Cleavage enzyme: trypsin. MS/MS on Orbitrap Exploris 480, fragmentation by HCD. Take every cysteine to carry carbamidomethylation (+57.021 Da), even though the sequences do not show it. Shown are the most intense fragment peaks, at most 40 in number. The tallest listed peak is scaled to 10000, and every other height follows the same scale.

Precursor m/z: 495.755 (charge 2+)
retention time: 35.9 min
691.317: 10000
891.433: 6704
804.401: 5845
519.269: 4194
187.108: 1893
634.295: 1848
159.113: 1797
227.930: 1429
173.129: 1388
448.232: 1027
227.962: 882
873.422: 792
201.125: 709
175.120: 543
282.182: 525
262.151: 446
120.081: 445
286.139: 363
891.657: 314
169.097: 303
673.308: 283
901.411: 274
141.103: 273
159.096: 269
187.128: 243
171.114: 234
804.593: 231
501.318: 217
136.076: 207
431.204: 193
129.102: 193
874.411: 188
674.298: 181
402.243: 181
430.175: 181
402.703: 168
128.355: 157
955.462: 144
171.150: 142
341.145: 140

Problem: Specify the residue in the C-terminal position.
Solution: R (arginine).

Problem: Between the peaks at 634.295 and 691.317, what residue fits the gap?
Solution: The gap amounts to 57.022; the matching residue is glycine (G) at residue mass 57.021.

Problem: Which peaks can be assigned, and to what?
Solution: 175.12 -> y1 +R | 262.15 -> y2 +S | 448.23 -> y3 +W | 519.27 -> y4 +A | 634.30 -> y5 +D | 691.32 -> y6 +G | 804.40 -> y7 +L | 402.70 -> y7²⁺ | 891.43 -> y8 +S | 187.11 -> b2 +VS | 431.20 -> y3-NH3 | 673.31 -> y6-H2O | 873.42 -> y8-H2O | 874.41 -> y8-NH3 | 169.10 -> b2-H2O | 282.18 -> b3-H2O | 159.11 -> a2 | 171.11 -> LG internal | 173.13 -> SL-CO internal | 201.13 -> SL internal | 286.14 -> LGD internal | 430.18 -> GDAW internal

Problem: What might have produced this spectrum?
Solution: {"VSLGDAWSR": "firm"}

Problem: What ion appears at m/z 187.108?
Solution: That's b2 at m/z 187.108, in other words the first 2 residues (VS), charge 1+.

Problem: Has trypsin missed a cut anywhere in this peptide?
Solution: Zero missed sites.

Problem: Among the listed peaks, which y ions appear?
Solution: y1, y2, y3, y4, y5, y6, y7 and y8.

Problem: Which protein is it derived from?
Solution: Acyl-coenzyme A oxidase (Acox2, A0AAX6Q463, Heterocephalus glaber), residues 8 to 16.